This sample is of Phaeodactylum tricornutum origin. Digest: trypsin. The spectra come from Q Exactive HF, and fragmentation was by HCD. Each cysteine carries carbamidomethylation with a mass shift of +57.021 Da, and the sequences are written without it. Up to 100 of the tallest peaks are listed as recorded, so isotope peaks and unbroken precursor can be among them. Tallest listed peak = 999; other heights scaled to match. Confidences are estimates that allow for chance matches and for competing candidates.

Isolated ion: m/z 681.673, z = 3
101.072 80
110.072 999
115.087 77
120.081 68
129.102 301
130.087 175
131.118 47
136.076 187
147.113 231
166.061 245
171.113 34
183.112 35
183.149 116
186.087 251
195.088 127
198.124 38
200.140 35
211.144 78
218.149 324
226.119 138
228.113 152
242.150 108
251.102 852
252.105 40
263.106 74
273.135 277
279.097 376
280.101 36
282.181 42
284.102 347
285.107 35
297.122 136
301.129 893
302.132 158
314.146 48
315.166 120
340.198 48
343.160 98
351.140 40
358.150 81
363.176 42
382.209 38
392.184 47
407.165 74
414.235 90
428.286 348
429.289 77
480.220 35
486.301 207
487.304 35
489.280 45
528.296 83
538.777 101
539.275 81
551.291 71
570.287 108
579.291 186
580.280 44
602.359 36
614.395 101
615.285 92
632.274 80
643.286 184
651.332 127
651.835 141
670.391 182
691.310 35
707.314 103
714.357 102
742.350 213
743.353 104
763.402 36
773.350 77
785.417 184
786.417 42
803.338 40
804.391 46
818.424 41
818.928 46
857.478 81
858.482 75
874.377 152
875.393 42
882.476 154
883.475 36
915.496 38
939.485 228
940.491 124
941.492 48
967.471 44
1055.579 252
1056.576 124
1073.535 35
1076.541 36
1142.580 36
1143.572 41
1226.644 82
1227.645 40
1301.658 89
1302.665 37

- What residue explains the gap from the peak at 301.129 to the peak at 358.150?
  The gap amounts to 57.021; the matching residue is glycine (G) at residue mass 57.021.

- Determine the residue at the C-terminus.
  Residue: lysine (K).

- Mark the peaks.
  m/z 147.113: y1 +K
m/z 218.149: y2 +A
m/z 428.286: y4 +PI
m/z 670.391: y7 +GNA
m/z 785.417: y8 +N[Deamidated]
m/z 882.476: y9 +P
m/z 939.485: y10 +G
m/z 1076.541: y11 +H
m/z 538.777: y11 2+
m/z 1301.658: y13 +PQ
m/z 651.332: y13 2+
m/z 301.129: b2 +YH
m/z 358.150: b3 +G
m/z 643.286: b6 +DGL
m/z 742.350: b7 +V
m/z 967.471: b9 +PQ
m/z 129.102: y1-H2O
m/z 130.087: y1-NH3
m/z 200.140: y2-H2O
m/z 707.314: b14-NH3 2+
m/z 273.135: a2
m/z 615.285: a6
m/z 714.357: a7
m/z 171.113: internal GL
m/z 183.149: internal PI-CO
m/z 186.087: internal NA
m/z 195.088: internal HG
m/z 198.124: internal PQ-CO
m/z 211.144: internal PI
m/z 226.119: internal PQ
m/z 282.181: internal API
m/z 343.160: internal GDGL
m/z 363.176: internal PQH
m/z 407.165: internal HGPN[Deamidated]
m/z 632.274: internal PQHGPN[Deamidated]
m/z 101.072: Imm-Q
m/z 110.072: Imm-H
m/z 136.076: Imm-Y
m/z 302.132: b2 isotope
m/z 429.289: y4 isotope
m/z 539.275: y11 2+ isotope
m/z 651.835: y13 2+ isotope
m/z 743.353: b7 isotope
m/z 786.417: y8 isotope
m/z 883.475: y9 isotope
m/z 940.491: y10 isotope
m/z 941.492: y10 2nd isotope
m/z 1302.665: y13 isotope

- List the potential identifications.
  YHGDGLVPQHGPN[Deamidated]GNAPIAK, high

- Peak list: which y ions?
  y1, y2, y4, y7, y8, y9, y10, y11 and y13.